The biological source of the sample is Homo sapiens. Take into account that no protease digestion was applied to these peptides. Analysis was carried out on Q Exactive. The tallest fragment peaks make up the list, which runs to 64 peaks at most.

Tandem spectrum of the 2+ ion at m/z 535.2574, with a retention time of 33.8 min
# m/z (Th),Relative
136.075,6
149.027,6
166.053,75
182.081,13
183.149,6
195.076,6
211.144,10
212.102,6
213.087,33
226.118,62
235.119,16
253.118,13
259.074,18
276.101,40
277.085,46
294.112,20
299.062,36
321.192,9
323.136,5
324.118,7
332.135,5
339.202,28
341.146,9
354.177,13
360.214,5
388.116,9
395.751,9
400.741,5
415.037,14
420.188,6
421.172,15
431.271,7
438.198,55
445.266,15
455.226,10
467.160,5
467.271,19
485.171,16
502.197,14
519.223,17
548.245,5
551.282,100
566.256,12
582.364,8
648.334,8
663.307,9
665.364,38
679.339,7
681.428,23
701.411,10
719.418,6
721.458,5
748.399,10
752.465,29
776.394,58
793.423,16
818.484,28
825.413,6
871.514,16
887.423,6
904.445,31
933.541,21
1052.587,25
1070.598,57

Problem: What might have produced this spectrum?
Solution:
1) LPQPDPQQM(+15.99) 0.99

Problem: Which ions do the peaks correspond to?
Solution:
166.053  y1
183.149  a2
211.144  b2
276.101  y2-H2O
277.085  y2-NH3
294.112  y2
321.192  b3-H2O
339.202  b3
341.146  int QPD
354.177  int PQQ
438.198  int PQPD
455.226  y4-CH4SO
502.197  y4-NH3
519.223  y4
551.282  b5
566.256  int PDPQQ
648.334  b6
663.307  int PQPDPQ
748.399  a7
776.394  b7
887.423  b8-NH3
904.445  b8
Probably co-isolated: HPDKKIVAY/2 at m/z 535.81, with y1 182.081, b2 235.119, y2 253.118, b6 719.418, y6 721.458, b7 818.484, y8 933.541